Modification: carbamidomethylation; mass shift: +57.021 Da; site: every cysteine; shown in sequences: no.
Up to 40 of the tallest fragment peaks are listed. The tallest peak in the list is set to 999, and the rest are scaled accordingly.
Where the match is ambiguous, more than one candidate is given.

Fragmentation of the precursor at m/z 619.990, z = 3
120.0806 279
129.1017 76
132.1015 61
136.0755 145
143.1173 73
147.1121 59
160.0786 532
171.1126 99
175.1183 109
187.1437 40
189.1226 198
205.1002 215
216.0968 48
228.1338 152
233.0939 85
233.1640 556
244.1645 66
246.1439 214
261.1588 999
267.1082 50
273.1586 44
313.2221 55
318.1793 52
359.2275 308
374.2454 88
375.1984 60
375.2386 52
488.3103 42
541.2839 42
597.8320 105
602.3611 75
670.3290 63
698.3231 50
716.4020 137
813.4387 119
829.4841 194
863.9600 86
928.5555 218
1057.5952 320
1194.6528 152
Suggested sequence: MTGGLGFHEVLNNLISR, 99%
Modifications: none; Share of listed intensity explained: 40%; Bonds covered: 11 of 16; Protein: Serine-protein kinase ATM (Atm, Q62388); Protein positions: 2541-2557; Order taken from the database: G3-F7, I15-S16
Fragment ions:
120.0806 279 immonium F
129.1017 76 unassigned
132.1015 61 unassigned
136.0755 145 unassigned
143.1173 73 unassigned
147.1121 59 unassigned
160.0786 532 unassigned
171.1126 99 unassigned
175.1183 109 y1
187.1437 40 unassigned
189.1226 198 unassigned
205.1002 215 a2
216.0968 48 int(TGG)
228.1338 152 int(GGL)
233.0939 85 b2
233.1640 556 unassigned
244.1645 66 unassigned
246.1439 214 unassigned
261.1588 999 unassigned
267.1082 50 unassigned
273.1586 44 unassigned
313.2221 55 unassigned
318.1793 52 int(LGF)
359.2275 308 unassigned
374.2454 88 unassigned
375.1984 60 int(GLGF)
375.2386 52 y3
488.3103 42 y4
541.2839 42 unassigned
597.8320 105 y10++
602.3611 75 y5
670.3290 63 unassigned
698.3231 50 unassigned
716.4020 137 y6
813.4387 119 y15++
829.4841 194 y7
863.9600 86 y16++
928.5555 218 y8
1057.5952 320 y9
1194.6528 152 y10

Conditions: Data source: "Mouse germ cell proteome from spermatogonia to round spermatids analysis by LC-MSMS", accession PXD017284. Taxonomy: Mus musculus. Conditions of this sample: material: male germ cells; fraction: fraction 5. Digest: trypsin. Fragment spectra were generated by HCD and measured on Q Exactive HF.